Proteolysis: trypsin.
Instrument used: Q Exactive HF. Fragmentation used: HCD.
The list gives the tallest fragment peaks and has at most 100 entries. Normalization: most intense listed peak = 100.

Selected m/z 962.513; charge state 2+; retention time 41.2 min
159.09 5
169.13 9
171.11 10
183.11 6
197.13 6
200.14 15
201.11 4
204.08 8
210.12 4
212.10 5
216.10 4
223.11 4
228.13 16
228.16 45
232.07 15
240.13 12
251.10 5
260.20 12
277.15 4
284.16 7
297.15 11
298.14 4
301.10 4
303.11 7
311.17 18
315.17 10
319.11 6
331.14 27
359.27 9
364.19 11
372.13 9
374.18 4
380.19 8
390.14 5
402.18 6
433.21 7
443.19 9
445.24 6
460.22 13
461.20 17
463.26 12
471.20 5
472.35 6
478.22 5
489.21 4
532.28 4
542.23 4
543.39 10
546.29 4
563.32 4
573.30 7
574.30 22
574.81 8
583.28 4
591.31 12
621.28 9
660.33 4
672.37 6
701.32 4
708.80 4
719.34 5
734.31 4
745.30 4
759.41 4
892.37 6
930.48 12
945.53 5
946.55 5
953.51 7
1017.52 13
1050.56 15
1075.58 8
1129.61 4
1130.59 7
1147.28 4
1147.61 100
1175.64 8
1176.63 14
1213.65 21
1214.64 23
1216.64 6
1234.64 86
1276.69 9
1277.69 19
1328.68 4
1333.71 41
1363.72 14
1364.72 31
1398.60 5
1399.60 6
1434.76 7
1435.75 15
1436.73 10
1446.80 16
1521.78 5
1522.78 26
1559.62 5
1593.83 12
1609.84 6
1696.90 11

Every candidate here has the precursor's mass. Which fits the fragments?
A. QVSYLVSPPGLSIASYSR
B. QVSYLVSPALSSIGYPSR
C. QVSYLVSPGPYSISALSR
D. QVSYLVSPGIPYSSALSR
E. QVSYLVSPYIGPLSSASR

QVSYLVSPPGLSIASYSR, choice A. Ion types: b and y; matched: 14 for A, 12 for B, 12 for C, 12 for D and 12 for E.

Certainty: secure, 99%
Interpreted peaks: y11 (1147.61); y12 (1234.64); y13 (1333.71); y11^2+ (574.30); b4-NH3 (461.20); y14 (1446.80); b2 (228.13); a2 (200.14); y10 (1050.56); b4-H2O (460.22); int. VSYL (463.26); b5 (591.31); int. SYL (364.19); b3-H2O (297.15); y16 (1696.90); b3 (315.17); int. VSP (284.16); b5-H2O (573.30); y11-NH3 (1130.59); y9 (953.51); b6-H2O (672.37); y15 (1609.84); y12-H2O (1216.64); b4 (478.22); b3-NH3 (298.14); y11-H2O (1129.61); a5 (563.32); b2-H2O (210.12); b7-H2O (759.41); y5 (583.28)
Likely interfering peptide: VAC[Carbamidomethyl]ASASTTEEC[Carbamidomethyl]IALVLK, 2+, precursor 961.98. Ions: b2 (171.11); y2 (260.20); b3 (331.14); y3 (359.27); b4 (402.18); y4 (472.35); b5 (489.21); y5 (543.39); y11 (1276.69); y13 (1434.76); y14 (1521.78)